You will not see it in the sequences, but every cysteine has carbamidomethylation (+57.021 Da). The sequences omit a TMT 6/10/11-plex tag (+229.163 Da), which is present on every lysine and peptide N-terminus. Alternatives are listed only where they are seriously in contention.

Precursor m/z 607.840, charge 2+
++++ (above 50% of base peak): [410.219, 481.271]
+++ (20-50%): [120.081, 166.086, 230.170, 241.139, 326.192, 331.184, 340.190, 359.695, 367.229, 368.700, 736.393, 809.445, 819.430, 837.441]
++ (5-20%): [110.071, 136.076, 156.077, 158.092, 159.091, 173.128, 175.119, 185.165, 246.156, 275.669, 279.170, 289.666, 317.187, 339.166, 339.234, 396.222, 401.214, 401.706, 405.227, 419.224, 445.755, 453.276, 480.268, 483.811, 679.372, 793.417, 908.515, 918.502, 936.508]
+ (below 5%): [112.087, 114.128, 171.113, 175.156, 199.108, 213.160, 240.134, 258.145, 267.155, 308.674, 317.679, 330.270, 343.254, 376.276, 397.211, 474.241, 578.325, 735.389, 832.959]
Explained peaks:
  166.086 y1
  279.170 y2
  367.229 b1
  481.271 b2
  578.325 b3
  679.372 b4
  340.190 b4^2+
  736.393 b5
  368.700 b5^2+
  837.441 b6
  419.224 b6^2+
  936.508 b7
  331.184 b4-H2O^2+
  359.695 b5-H2O^2+
  819.430 b6-H2O
  410.219 b6-H2O^2+
  918.502 b7-H2O
  339.234 a1
  453.276 a2
  809.445 a6
  908.515 a7
  171.113 internal-PT-CO
  185.165 internal-VL-CO
  199.108 internal-PT
  213.160 internal-VL
  240.134 internal-GTV-H2O
  258.145 internal-GTV
  110.071 imm H
  120.081 imm F
  230.170 tag ion
Proposed sequence: HNPTGTVLF
Probability correct: 0.99
Alternatives: none
PTMs: only the fixed ones
Molecular formula: C53[13C]4H88N13[15N]O15
Calculated mass: 1213.6658 Da
Share of listed intensity explained: 70%
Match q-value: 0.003
Source protein: Plasminogen activator inhibitor 1 (SERPINE1, P05121)
Protein's organism: Homo sapiens
Precursor neutral mass: 1213.665 Da
Specificity: one end was not made by the enzyme

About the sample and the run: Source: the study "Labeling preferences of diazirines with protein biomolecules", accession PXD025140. Taxon: Homo sapiens. The study evaluates how alkyl and aryl diazirine photoaffinity probes label amino acids, single proteins and the whole cell proteome. Neuroblastoma cells were treated with a panel of diazirine probes, irradiated, and labelled proteins were click-tagged with biotin, enriched and quantified by TMT multiplexing. The sample: strain: SK-N-SH; material: cells; extract: streptavidin enrichment of probe-labelled proteins, tryptic peptides; fraction: fraction 3. Enzyme used for proteolysis: trypsin. For these measurements the instrument was Orbitrap Fusion and fragmentation was done by HCD.